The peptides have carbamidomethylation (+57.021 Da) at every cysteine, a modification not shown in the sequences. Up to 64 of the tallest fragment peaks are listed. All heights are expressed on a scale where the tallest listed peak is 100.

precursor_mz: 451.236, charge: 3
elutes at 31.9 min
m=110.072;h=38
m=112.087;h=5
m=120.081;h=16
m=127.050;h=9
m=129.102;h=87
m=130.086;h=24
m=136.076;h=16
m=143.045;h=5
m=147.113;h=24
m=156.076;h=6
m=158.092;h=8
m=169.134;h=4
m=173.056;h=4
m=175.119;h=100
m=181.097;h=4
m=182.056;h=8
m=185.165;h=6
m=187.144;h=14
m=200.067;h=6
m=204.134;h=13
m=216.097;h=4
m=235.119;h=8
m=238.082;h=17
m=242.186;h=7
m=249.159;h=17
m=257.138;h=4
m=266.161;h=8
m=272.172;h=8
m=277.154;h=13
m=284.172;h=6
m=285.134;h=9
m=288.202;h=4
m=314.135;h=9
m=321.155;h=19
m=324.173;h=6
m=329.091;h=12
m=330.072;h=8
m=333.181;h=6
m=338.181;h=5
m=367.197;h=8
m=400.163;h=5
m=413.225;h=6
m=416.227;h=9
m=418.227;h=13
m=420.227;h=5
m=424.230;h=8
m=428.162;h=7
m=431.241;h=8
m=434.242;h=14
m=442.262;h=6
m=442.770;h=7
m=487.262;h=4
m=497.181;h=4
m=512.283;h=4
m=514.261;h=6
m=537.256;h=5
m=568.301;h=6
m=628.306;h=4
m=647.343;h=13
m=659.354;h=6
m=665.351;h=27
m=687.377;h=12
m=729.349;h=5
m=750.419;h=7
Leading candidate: [+27.9949]-NGM[+15.9949]VLKPHFHK [likely]
Observed mass: 1350.686 Da
Matched peaks: immonium H at 110.072 | immonium F at 120.081 | y1-18 at 129.102 | y1-17 at 130.086 | b1 at 143.045 | y1 at 147.113 | b2-18 at 182.056 | b2 at 200.067 | y2-18 at 266.161 | y2 at 284.172 | b3-18 at 329.091 | b3-17 at 330.072 | y5(2+) at 333.181 | b4-18 at 428.162 | y3 at 431.241 | y4 at 568.301 | y5 at 665.351

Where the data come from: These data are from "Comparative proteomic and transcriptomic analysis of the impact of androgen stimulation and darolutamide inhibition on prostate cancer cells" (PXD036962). The sample under study is from Homo sapiens. Experimental condition: strain: VCaP; material: prostate cancer cell line. Proteolysis: trypsin. Fragment spectra were generated by HCD and measured on Q Exactive Plus.